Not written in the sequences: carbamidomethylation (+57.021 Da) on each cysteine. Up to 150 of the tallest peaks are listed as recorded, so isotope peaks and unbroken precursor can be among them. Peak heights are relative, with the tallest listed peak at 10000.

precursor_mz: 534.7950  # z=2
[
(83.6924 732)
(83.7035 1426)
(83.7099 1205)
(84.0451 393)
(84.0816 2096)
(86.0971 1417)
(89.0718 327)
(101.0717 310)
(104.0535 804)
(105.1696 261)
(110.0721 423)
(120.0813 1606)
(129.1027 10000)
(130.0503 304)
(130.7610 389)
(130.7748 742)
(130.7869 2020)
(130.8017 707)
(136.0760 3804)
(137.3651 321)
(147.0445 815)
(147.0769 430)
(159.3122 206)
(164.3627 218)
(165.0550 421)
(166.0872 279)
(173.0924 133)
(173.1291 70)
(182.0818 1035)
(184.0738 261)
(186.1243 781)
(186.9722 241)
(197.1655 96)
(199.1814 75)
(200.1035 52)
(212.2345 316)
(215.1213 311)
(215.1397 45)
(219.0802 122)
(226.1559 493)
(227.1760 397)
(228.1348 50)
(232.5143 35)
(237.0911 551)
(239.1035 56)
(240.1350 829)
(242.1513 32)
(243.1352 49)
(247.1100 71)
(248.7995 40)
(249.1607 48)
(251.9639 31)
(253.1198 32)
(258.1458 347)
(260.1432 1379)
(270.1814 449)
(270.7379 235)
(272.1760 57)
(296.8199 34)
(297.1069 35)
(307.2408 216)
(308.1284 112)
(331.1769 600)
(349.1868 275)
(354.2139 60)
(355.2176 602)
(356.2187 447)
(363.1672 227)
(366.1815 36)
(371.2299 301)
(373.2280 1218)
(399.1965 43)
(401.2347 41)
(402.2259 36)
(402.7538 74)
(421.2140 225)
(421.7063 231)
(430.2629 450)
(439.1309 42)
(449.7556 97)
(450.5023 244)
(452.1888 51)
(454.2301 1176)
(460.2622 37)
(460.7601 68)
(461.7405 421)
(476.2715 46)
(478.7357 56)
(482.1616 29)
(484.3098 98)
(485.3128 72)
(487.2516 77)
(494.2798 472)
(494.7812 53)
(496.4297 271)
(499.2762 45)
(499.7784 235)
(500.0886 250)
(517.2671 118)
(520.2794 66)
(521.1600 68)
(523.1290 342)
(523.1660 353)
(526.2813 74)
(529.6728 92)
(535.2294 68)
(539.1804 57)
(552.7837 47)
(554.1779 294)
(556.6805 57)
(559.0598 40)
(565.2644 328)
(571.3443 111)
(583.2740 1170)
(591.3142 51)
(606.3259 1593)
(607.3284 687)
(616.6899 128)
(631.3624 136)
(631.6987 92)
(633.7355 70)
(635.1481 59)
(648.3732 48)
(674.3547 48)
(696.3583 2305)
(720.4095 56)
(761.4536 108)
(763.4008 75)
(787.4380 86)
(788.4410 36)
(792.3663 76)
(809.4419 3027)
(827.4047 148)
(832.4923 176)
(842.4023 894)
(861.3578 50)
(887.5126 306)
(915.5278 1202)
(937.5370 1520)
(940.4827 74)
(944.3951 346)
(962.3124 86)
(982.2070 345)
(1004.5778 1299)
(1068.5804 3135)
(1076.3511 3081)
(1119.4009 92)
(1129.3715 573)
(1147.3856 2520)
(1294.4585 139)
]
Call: MKIIEKSGY
ID confidence: highly likely
Modified residues: none
Molecular formula: C48H81N11O14S
Matched intensity: 35%
Bond coverage: 7 of 8
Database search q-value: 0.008
From protein: AP-1 complex subunit mu-2 (AP1M2, Q9Y6Q5)
Taxon: Homo sapiens
Observed mass: 1067.575 Da
Residues whose order the peaks leave open: K6-S7
Explained peaks: {"84.0451": "imm E-H2O", "84.0816": "imm K-NH3", "86.0971": "imm L/I", "104.0535": "imm M", "136.0760": "imm Y", "182.0818": "y1", "239.1035": "y2", "260.1432": "b2", "308.1284": "y3-H2O", "355.2176": "b3-H2O", "356.2187": "IIE internal", "371.2299": "IEK internal", "373.2280": "b3", "454.2301": "y4", "460.2622": "y8-H2O++", "460.7601": "y8-NH3++", "526.2813": "precursor-NH3++", "565.2644": "y5-H2O", "583.2740": "y5", "696.3583": "y6", "809.4419": "y7", "887.5126": "b8", "937.5370": "y8", "1068.5804": "precursor"}

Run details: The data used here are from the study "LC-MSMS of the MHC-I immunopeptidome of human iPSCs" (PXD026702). The sample originates from Homo sapiens. The spectra come from peptides that were not subjected to protease digestion. Spectra were acquired on Q Exactive HF.